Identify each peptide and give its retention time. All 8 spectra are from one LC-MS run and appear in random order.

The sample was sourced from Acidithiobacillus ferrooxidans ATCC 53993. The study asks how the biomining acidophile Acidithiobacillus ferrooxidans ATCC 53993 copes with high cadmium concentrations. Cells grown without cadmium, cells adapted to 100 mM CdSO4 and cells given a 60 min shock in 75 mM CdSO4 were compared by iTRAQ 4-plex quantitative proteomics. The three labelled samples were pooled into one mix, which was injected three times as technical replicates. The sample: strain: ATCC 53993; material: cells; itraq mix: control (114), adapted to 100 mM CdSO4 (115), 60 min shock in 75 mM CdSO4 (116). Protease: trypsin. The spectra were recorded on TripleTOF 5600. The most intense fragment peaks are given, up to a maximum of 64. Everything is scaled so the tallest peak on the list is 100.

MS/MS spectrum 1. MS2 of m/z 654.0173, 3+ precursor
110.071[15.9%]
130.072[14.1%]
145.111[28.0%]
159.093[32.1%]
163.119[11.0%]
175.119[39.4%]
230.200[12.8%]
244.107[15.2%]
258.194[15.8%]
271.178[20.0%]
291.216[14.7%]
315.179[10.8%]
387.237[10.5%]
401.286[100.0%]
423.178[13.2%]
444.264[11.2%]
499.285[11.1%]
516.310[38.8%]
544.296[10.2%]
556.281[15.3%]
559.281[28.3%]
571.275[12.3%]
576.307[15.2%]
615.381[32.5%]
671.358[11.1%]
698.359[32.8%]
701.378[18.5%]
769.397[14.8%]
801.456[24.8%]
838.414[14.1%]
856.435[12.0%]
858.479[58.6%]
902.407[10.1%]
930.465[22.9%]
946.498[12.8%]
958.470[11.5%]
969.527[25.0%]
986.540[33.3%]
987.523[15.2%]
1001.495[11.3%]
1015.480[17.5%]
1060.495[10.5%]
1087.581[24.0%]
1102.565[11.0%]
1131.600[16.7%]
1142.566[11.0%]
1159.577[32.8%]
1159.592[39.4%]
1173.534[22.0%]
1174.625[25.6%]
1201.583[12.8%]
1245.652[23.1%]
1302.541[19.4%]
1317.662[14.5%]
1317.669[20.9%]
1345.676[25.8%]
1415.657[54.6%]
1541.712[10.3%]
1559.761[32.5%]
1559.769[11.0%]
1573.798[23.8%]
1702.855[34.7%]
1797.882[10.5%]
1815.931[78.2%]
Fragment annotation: y1 +R 175.119; y3 +LL 401.286; y4 +D 516.310; y5 +V 615.381; y6 +W 801.456; y7 +G 858.479; y8 +Q 986.540; y9 +T 1087.581; y9²⁺ 544.296; y10 +S 1174.625; y11 +A 1245.652; y12²⁺ +R 701.378; y14 +GD 1573.798; y15 +E 1702.855; b1 +(+144.10)-L 258.194; b2 +E 387.237; b3 +G 444.264; b4 +D 559.281; b9 1102.565; b10 +G 1159.577; b11 +W 1345.676; b13 +VD 1559.761; y2-NH3 271.178; y4-NH3 499.285; y8-NH3 969.527; b5-NH3 698.359; b6-NH3 769.397; b7-NH3 856.435; b10-NH3 1142.566; a1 230.200; a11 1317.662; internal GW 244.107; internal RAS 315.179; Imm-W 159.093
Call: (+144.10)-LEGDRASTQGWVDLLR [firm, 99%]
Recorded at 111.3 min

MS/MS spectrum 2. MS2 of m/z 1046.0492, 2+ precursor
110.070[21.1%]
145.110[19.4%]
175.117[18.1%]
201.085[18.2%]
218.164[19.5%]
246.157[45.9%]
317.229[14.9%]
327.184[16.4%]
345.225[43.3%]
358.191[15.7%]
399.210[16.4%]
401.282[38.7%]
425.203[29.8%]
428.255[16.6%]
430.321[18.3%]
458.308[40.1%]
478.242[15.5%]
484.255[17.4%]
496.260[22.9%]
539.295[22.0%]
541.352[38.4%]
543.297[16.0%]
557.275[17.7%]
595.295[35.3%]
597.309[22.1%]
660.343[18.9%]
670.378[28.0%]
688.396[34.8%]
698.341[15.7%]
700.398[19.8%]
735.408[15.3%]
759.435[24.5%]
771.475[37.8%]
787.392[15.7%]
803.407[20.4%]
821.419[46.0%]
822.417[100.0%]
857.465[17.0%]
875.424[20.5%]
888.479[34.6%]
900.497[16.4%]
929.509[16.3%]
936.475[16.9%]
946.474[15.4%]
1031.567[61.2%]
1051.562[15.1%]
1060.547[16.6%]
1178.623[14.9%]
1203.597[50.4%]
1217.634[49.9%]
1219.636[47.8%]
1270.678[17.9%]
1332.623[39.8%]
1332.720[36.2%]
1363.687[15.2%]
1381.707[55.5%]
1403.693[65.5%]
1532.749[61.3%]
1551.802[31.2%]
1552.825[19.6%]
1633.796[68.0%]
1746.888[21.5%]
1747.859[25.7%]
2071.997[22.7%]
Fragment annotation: y1 +R 175.117; y3 +LL 401.282; y7 771.475; y8 +E 900.497; y9 +M 1031.567; y11 +GD 1203.597; y12 +E 1332.623; y13 +A 1403.693; y14 +E 1532.749; y15 +T 1633.796; y16 +L 1746.888; b1 +(+144.10)-T 246.157; b2 +V 345.225; b3 +L 458.308; b5 +TE 688.396; b6 +A 759.435; b7 +E 888.479; b9 +GD 1060.547; b4-H2O 541.352; b5-H2O 670.378; a1 218.164; a2 317.229; a3 430.321; internal EA 201.085; intact tag 145.110
Call: (+144.10)-TVLTEAEGDMEAAIDLLR [firm, 99%]
Recorded at 187.2 min

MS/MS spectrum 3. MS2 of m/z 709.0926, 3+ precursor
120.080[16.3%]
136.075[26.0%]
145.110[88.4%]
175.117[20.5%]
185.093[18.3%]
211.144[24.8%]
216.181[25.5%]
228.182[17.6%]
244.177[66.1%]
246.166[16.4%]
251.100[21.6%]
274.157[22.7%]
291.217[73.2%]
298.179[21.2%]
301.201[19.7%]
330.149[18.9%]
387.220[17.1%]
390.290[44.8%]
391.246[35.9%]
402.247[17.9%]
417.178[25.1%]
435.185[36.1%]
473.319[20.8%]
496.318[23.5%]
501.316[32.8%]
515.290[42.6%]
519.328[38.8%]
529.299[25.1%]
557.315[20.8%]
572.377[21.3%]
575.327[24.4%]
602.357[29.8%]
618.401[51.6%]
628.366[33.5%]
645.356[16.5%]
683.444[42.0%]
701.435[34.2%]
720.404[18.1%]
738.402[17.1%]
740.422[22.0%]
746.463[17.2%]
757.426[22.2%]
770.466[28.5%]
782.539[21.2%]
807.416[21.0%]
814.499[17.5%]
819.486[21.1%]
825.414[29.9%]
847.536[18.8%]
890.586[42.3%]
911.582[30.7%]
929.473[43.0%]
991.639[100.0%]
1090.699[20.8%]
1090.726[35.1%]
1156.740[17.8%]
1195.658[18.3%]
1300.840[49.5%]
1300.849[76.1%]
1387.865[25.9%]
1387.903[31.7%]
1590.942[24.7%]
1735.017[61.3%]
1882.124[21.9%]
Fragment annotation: y1 +K(+144.10) 291.217; y2 +V 390.290; y3 +E 519.328; y4 +V 618.401; y5 +K(+144.10) 890.586; y6 +T 991.639; y6²⁺ 496.318; y7 +V 1090.699; y9 +PL 1300.840; y10 +S 1387.865; y12²⁺ +SY 819.486; y13 +P 1735.017; y14 +F 1882.124; b1 +(+144.10)-V 244.177; b2 +F 391.246; b4 +PS 575.327; b5 +Y 738.402; b6 +S 825.414; y3-H2O 501.316; b4-H2O 557.315; b6-H2O 807.416; a1 216.181; internal PS 185.093; internal PL 211.144; internal SY 251.100; internal PSYS 435.185; internal VTK(+144.10) 473.319; internal TK(+144.10)VE 602.357; Imm-F 120.080; Imm-Y 136.075; intact tag 145.110
Call: (+144.10)-VFPSYSPLVTK(+144.10)VEVK(+144.10) [firm, 99%]
Recorded at 112.4 min

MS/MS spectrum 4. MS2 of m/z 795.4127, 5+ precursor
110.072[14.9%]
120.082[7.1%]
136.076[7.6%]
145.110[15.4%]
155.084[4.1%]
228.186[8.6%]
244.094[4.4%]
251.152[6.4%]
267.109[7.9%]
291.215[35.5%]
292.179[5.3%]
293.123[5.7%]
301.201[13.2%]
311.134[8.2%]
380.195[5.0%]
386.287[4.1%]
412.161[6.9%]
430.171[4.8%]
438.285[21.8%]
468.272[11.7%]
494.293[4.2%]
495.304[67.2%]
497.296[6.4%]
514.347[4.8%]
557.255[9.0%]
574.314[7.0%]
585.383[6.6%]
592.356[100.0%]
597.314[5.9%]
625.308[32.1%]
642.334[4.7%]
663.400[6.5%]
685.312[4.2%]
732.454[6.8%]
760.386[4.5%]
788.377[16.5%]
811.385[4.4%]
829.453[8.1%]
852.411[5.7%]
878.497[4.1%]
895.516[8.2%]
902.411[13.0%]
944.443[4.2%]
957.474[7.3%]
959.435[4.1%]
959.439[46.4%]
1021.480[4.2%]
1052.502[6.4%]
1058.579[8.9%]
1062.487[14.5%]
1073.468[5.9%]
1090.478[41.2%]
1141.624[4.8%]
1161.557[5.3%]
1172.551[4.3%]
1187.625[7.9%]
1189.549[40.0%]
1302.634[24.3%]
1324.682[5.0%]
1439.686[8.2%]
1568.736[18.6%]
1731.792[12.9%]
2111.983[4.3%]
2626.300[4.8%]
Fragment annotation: y1 +K(+144.10) 291.215; y2 +F 438.285; y3 +G 495.304; y4 +P 592.356; y5 +A 663.400; y10²⁺ 597.314; b1 +(+144.10)-F 292.179; b4 +GFE 625.308; b5 +Y 788.377; b6 +N 902.411; b7 +G 959.439; b8 +M 1090.478; b9 +V 1189.549; b10 +L 1302.634; b11 +H 1439.686; b12 +E 1568.736; b13 +Y 1731.792; b15²⁺ +YF 1021.480; b19 2626.300; b8-NH3 1073.468; a3 468.272; a8 1062.487; a9 1161.557; internal DQ 244.094; internal LH 251.152; internal HE 267.109; internal LHE 380.195; internal LK(+144.10) 386.287; internal HEY-H2O 412.161; internal HEY 430.171; internal QLK(+144.10) 514.347; internal PGSSID 557.255; internal AQLK(+144.10) 585.383; Imm-H 110.072; Imm-F 120.082; Imm-Y 136.076; intact tag 145.110
Call: (+144.10)-FGFEYNGMVLHEYYFAQLK(+144.10)PGSSIDQAPGFK(+144.10) [firm, 99%]
Recorded at 149.3 min

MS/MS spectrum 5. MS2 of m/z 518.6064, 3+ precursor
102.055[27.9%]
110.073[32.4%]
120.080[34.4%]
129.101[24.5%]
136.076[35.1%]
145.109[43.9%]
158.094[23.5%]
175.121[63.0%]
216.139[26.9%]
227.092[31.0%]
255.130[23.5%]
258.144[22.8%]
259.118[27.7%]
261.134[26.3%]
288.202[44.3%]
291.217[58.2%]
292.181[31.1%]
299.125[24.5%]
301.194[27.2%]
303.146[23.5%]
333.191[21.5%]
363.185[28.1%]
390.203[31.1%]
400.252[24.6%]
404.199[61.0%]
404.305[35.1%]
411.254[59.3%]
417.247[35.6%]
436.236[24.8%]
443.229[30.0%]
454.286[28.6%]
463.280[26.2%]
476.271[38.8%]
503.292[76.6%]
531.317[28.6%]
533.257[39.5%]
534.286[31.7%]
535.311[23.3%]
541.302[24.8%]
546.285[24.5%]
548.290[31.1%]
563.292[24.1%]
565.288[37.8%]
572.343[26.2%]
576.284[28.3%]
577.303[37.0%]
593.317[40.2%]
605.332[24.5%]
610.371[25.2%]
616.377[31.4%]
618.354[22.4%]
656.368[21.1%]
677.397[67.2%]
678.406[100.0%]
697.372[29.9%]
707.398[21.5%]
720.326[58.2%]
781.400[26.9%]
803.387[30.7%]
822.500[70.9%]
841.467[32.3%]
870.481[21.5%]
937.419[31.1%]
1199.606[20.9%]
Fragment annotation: y1 +R 175.121; y4 +TGG 390.203; y5 +L 503.292; y6 +I 616.377; b2 +(+144.10)-AM(+15.99) 363.185; b3 +L 476.271; b5 +ED 720.326; y1-NH3 158.094; Imm-E 102.055; intact tag 145.109
Call: (+144.10)-AM(+15.99)LEDM(+15.99)AILTGGR [firm, 98%]
Recorded at 74.2 min

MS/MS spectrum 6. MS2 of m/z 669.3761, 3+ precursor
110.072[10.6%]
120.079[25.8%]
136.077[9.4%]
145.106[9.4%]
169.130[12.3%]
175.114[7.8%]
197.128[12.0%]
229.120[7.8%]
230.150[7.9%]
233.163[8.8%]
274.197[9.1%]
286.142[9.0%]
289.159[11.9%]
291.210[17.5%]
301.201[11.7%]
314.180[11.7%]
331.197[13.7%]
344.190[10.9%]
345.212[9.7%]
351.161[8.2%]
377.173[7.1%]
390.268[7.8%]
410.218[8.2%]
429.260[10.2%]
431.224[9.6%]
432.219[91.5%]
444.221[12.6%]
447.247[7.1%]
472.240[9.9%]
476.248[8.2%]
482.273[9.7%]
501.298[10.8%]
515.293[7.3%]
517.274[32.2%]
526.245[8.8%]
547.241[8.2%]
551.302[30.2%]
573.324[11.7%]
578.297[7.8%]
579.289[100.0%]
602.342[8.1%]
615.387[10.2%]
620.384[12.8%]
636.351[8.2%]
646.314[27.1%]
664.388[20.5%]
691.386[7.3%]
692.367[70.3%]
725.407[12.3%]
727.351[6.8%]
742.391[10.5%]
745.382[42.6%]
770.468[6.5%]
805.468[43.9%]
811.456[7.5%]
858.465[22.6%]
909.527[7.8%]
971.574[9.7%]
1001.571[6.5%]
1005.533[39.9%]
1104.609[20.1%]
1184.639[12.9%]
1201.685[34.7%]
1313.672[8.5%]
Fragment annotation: y5 517.274; y6 +E 646.314; y7 +V 745.382; y8 +L 858.465; y9 +F 1005.533; y10 +V 1104.609; b3 +(+144.10)-ATD 432.219; b4 +F 579.289; b5 +I 692.367; b8 +LPV 1001.571; y3-NH3 314.180; y11-NH3 1184.639; internal PV 197.128; Imm-F 120.079
Call: (+144.10)-ATDFILPVFLVEGEGVR [firm, 99%]
Recorded at 178.9 min

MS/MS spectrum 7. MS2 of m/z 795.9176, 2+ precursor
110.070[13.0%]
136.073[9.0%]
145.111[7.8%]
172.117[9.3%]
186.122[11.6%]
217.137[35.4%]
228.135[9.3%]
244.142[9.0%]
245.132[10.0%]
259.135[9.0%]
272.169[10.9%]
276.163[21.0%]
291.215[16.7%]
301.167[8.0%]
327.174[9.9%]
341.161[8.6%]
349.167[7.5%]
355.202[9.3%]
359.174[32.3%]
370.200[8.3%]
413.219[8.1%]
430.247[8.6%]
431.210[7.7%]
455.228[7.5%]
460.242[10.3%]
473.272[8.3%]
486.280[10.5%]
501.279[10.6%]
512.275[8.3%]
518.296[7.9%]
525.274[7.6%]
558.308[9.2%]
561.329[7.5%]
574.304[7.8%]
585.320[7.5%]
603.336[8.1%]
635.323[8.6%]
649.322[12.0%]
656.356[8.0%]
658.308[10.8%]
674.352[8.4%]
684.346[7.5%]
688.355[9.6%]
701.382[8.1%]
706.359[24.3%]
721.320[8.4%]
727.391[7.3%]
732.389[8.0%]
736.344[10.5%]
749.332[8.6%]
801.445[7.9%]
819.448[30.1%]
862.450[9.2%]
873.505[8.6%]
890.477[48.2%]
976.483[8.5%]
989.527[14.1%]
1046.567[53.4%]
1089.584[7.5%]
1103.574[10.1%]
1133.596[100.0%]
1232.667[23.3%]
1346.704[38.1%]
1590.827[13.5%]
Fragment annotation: y2 +TR 276.163; y4 +IE 518.296; y5 +M 649.322; y6 +G 706.359; y7 +L 819.448; y8 +A 890.477; y9 +V 989.527; y10 +G 1046.567; y11 +S 1133.596; y12 +V 1232.667; y13 +N 1346.704; y2-NH3 259.135; y6-H2O 688.355; y9-H2O²⁺ 486.280; y11-H2O²⁺ 558.308; internal MI-CO 217.137; internal GVA 228.135; internal MI 245.132
Call: (+42.01)-MANVSGVALGMIETR [good, 90%]
Recorded at 133.5 min

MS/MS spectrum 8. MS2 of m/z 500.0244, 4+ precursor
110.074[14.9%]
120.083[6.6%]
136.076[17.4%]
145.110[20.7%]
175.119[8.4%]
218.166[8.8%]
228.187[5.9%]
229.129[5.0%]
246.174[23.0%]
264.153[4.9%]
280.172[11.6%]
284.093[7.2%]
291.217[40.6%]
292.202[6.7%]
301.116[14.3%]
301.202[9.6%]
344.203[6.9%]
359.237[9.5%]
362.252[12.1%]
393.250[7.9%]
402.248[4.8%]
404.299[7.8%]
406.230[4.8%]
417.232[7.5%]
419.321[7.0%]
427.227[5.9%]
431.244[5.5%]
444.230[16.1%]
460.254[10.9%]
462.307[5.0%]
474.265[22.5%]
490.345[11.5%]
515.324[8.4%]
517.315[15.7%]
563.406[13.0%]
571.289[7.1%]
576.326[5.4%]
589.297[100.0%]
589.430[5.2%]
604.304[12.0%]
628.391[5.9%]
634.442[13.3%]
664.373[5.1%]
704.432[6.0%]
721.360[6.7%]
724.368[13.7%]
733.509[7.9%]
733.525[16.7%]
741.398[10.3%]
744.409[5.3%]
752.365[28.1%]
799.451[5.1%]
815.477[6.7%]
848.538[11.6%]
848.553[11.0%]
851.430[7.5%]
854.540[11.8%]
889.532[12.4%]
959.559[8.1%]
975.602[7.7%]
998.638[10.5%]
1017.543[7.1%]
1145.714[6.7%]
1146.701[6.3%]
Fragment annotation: y1 +K(+144.10) 291.217; y2 +K(+144.10) 563.406; y3 +A 634.442; y4 +V 733.525; y5 +D 848.538; y7²⁺ +GQ 517.315; y8 +I 1146.701; b2 +(+144.10)-TL 359.237; b3 +D 474.265; b4 +D 589.297; b5 +Y 752.365; b6 +V 851.430; y6-NH3 959.559; b4-H2O 571.289; a1 218.166; internal GQD 301.116; Imm-Y 136.076; intact tag 145.110
Call: (+144.10)-TLDDYVIGQDVAK(+144.10)K(+144.10) [good, 90%]
Recorded at 80.6 min